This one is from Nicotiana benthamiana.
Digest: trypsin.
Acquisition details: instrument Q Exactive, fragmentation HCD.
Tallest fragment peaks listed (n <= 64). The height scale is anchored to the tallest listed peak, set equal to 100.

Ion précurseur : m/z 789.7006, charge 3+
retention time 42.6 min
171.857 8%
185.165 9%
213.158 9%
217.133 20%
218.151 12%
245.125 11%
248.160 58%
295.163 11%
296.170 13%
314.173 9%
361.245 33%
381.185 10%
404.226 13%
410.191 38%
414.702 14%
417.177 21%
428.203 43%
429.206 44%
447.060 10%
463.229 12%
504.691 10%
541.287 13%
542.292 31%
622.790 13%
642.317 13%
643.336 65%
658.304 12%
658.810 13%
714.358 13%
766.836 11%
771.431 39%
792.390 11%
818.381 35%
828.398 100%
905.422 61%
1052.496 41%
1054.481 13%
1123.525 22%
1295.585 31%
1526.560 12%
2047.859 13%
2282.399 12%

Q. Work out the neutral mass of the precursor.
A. 2366.080 Da; that is (m/z − 1.00728) times 3.

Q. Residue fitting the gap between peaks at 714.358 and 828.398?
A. For a gap of 114.040, the match is asparagine (N), with residue mass 114.043.

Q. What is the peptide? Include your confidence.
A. {"SRGPASSANPFGDAFSGPEMWAK": 0.99}

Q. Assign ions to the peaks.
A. 218.151 y2, 404.226 y3, 381.185 y6++, 818.381 y7, 905.422 y8, 1052.496 y9, 1123.525 y10, 1295.585 y12, 714.358 b8, 828.398 b9, 414.702 b9++, 463.229 b10++, 622.790 b13++, 658.304 b14++, 766.836 b16-NH3++, 417.177 int PFGD, 658.810 b14++ iso1

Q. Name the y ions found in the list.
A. y2, y3, y6, y7, y8, y9, y10 and y12.

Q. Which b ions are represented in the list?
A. b8, b9, b10, b13 and b14.

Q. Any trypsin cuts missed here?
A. Yes: after R2 (1 in all).